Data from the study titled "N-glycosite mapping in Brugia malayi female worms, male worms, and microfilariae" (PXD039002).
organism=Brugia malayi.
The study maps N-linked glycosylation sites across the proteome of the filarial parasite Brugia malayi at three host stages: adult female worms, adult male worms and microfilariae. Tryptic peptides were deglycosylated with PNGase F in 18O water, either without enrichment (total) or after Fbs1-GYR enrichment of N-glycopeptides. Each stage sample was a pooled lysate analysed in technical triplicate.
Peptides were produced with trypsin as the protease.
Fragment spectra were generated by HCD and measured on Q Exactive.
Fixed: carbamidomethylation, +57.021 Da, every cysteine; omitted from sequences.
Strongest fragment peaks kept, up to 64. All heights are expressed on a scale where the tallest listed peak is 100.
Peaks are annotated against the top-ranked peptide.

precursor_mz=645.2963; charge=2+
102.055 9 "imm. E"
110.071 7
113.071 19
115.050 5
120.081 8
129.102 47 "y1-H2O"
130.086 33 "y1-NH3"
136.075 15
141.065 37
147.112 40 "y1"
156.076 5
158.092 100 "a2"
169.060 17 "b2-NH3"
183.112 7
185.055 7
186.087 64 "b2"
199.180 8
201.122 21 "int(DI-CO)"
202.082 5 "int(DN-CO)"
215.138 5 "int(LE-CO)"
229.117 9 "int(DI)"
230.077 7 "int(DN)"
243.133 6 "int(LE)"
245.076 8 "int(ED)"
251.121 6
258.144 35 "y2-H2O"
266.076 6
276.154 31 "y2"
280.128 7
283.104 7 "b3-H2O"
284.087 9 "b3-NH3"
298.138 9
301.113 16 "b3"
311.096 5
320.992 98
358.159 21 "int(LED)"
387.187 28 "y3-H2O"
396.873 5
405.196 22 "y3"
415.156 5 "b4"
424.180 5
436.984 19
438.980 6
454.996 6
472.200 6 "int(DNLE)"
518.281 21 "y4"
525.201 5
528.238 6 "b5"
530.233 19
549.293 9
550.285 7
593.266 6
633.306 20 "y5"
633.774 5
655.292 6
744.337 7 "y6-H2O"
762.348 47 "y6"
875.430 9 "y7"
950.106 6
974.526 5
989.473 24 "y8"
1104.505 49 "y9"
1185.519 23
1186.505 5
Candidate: NADNLEDIEEK
Probability correct: 99%
Modifications: none | Theoretical neutral mass: 1288.5783 Da | Intensity explained: 66% | Precursor neutral mass: 1288.578 Da | Order not shown by the fragments: N1-A2